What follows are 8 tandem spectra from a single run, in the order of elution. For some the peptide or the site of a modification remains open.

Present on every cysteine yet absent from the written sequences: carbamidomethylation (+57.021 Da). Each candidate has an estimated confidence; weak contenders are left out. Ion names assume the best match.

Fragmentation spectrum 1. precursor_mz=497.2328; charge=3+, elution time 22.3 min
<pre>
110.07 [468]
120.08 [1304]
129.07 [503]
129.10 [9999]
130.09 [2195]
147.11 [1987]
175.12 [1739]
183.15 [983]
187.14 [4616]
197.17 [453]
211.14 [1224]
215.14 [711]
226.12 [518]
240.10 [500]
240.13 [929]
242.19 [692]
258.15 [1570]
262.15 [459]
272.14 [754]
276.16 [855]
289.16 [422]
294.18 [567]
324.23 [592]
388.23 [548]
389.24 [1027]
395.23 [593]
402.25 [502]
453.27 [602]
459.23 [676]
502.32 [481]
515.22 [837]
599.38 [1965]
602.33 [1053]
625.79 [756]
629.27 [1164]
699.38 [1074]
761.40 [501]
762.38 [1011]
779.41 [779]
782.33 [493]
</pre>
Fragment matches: 175.12 (y1+ +R); 289.16 (y2+ +N); 402.25 (y3+ +L); 602.33 (y5+ +AE); 272.14 (b2+ +RD); 515.22 (b4+ +QD); 629.27 (b5+ +N)
Proposed peptide: RDQDNMQAELNR [90%]
Theoretical neutral mass: 1488.6739 Da | Bond coverage: 7 of 11 | Precursor neutral mass: 1488.677 Da

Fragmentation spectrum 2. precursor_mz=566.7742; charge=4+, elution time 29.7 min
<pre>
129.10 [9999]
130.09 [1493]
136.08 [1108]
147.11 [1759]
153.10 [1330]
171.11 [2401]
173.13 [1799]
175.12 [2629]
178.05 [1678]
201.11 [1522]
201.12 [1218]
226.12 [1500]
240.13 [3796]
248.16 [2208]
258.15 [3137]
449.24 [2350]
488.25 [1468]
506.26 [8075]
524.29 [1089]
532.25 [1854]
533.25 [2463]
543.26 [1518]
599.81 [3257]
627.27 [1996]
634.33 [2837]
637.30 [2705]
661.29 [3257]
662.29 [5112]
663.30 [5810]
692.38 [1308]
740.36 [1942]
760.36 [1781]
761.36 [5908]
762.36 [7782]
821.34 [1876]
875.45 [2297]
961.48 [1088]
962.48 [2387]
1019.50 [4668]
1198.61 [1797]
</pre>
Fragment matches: 147.11 (y1+ +K); 248.16 (y2+ +T); 449.24 (y4+ +SN); 506.26 (y5+ +G); 637.30 (y6+ +M); 543.26 (b9++); 1198.61 (b10+ +I); 599.81 (b10++); 129.10 (y1-H2O+); 130.09 (y1-NH3+); 488.25 (y5-H2O+); 821.34 (y8-NH3+); 627.27 (int(PDREE)); 740.36 (int(PDREEI))
Proposed peptide: SDKKPDREEIPMSNMGSNTK [90%]
Theoretical neutral mass: 2263.0573 Da | Bond coverage: 7 of 19 | Precursor neutral mass: 2263.068 Da
Further peaks fit a co-eluting peptide: LGSLVENNER (2+), giving 171.11 (b2+); 175.12 (y1+); 258.15 (b3+); 532.25 (y4+); 661.29 (y5+); 760.36 (y6+)

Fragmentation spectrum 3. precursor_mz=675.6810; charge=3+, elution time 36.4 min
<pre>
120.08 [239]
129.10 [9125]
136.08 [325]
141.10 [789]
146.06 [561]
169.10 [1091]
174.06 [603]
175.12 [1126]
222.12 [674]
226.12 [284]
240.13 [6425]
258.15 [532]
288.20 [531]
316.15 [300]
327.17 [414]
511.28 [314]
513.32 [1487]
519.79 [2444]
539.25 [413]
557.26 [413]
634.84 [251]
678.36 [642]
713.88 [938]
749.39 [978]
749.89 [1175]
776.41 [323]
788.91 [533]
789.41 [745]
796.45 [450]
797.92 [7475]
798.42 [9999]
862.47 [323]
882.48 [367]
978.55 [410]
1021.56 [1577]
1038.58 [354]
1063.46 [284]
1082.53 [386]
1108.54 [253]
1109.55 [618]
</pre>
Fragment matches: 175.12 (y1+ +R); 513.32 (y5+); 1038.58 (y10+); 519.79 (y10++); 634.84 (y12++ +TE); 678.36 (y13++ +S); 713.88 (y14++ +A); 749.39 (y15++ +A); 797.92 (y16++ +P); 174.06 (b1+ +[+42.0106]-M); 796.45 (y8-NH3+); 1021.56 (y10-NH3+); 511.28 (y10-NH3++); 788.91 (y16-H2O++); 789.41 (y16-NH3++); 146.06 (a1+); 240.13 (int(PAA)); 327.17 (int(PAAS)); 557.26 (int(PAASTE)); 749.89 (y15++ 13C); 798.42 (y16++ 13C)
Proposed peptide: [+42.0106]-MEKPAASTEPQGSRPALGR [99%]
Theoretical neutral mass: 2024.0109 Da | Bond coverage: 9 of 18 | Precursor neutral mass: 2024.021 Da

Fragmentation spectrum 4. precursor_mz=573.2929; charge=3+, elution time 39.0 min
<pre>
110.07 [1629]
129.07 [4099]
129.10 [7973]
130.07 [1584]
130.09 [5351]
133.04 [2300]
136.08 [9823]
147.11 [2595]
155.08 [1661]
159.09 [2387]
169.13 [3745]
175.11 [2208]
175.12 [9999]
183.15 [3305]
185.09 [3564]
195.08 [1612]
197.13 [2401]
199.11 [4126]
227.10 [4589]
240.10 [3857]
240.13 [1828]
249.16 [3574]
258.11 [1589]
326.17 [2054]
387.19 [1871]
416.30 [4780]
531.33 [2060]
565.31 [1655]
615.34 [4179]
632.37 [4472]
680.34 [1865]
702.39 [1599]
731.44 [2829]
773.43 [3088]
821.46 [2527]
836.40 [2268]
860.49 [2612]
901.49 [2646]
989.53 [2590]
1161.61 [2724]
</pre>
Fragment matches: 175.12 (y1+ +R); 416.30 (y3+ +LK); 531.33 (y4+ +D); 632.37 (y5+ +T); 731.44 (y6+ +V); 860.49 (y7+ +E); 989.53 (y8+ +E); 1161.61 (y10+ +TA); 185.09 (b2-H2O+); 175.11 (a2+)
Proposed peptide: TTQPETAEEVTDLKR [99%]
Theoretical neutral mass: 1716.8530 Da | Bond coverage: 8 of 14 | Precursor neutral mass: 1716.857 Da

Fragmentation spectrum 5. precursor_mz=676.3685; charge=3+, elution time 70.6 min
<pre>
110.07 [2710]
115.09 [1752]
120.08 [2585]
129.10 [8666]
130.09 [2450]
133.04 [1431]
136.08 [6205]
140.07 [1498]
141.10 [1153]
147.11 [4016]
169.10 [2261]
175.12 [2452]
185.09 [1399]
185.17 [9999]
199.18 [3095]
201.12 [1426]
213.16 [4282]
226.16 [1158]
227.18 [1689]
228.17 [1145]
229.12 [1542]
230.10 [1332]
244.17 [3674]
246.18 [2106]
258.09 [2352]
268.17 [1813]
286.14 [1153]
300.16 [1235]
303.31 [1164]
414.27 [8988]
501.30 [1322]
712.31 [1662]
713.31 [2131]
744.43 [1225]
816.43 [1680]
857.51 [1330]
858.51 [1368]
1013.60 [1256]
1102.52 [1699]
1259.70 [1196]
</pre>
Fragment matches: 147.11 (y1+ +K); 246.18 (y2+ +V); 414.27 (y4+ +PA); 744.43 (y7+ +SKD); 857.51 (y8+ +I); 1013.60 (y10+ +GV); 213.16 (b2+ +VL); 129.10 (y1-H2O+); 130.09 (y1-NH3+); 228.17 (y2-H2O+); 185.17 (a2+); 268.17 (int(PAV)); 300.16 (int(LDA)); 133.04 (immonium C(cam)); 858.51 (y8+ 13C)
Proposed peptide: VLLDAPCSGTGVISKDPAVK [90%]
Theoretical neutral mass: 2026.0769 Da | Bond coverage: 7 of 19 | Precursor neutral mass: 2026.084 Da

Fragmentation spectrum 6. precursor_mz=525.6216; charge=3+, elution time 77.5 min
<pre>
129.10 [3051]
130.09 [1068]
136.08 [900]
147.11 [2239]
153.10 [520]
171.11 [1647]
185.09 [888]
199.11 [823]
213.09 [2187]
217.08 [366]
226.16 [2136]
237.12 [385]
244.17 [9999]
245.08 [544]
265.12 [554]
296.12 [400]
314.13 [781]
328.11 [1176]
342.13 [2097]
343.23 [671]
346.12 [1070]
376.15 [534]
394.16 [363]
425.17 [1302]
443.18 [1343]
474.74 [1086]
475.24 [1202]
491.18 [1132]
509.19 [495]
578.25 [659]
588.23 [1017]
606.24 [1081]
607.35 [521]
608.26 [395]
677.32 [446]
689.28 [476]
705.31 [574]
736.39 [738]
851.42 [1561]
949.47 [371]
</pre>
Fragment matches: 147.11 (y1+ +K); 244.17 (y2+ +P); 343.23 (y3+ +V); 199.11 (b2+ +TP); 129.10 (y1-H2O+); 130.09 (y1-NH3+); 226.16 (y2-H2O+); 171.11 (a2+)
Proposed peptide: TPHSRMPAKEPVPK [75%] or another sequence or form [25%]
Precursor neutral mass: 1573.843 Da

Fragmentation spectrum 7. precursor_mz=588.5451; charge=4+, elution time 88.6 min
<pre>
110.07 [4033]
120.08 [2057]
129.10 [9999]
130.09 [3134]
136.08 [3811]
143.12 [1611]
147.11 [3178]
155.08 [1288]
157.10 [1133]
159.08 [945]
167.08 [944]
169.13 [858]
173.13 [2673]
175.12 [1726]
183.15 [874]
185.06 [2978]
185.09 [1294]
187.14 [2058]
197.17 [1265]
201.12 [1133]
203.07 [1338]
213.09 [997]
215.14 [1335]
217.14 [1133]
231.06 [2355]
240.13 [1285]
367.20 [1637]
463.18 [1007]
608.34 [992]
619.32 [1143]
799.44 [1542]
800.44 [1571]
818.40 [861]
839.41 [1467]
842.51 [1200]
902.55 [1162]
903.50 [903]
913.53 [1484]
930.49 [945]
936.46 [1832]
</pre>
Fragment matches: 147.11 (y1+ +K); 902.55 (y8+); 608.34 (y11++ +PSE); 129.10 (y1-H2O+); 130.09 (y1-NH3+); 240.13 (b2-H2O+); 136.08 (immonium Y)
Proposed peptide: EKPSYDTEADPSEGLMNVLKK [60%] or another sequence or form [40%]
Precursor neutral mass: 2350.151 Da

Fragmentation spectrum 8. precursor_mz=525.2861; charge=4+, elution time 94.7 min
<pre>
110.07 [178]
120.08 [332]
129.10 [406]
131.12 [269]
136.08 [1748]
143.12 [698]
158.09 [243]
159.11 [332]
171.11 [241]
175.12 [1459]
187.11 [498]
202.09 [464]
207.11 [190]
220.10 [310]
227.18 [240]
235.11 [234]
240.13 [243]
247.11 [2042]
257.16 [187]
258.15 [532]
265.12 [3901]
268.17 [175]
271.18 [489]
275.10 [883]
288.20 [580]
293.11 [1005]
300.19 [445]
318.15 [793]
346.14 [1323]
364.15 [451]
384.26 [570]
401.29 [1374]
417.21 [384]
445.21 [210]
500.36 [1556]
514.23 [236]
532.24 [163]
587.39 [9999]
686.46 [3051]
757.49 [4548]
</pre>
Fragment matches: 268.17 (y4++); 129.10 (y1-H2O+); 257.16 (y2-H2O+); 258.15 (y2-NH3+); 110.07 (immonium H); 120.08 (immonium F)
Proposed peptide: LCENIAGHLKDAQLFIQK [60%] or another sequence or form [40%]
Precursor neutral mass: 2097.115 Da

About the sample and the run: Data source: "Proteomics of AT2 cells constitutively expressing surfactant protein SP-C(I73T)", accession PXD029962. The sample originates from Mus musculus. Proteomic comparison of isolated lung alveolar type 2 cells from postnatal day 21 mice. Mice carry the surfactant protein C I73T knock-in mutation, with or without AT2-specific Emc3 deletion, and are compared with controls. The aim is to see how Emc3 loss changes the proteome altered by the mutation. The sample: strain: C57BL/6J; material: isolated lung alveolar type 2 cells; genotype: Sftpc I73T knock-in with Emc3 deletion in AT2 cells (I73T/CreERT;Emc3 flox/flox). Enzyme: trypsin. The measurements used Q Exactive HF as the mass spectrometer and HCD for fragmentation.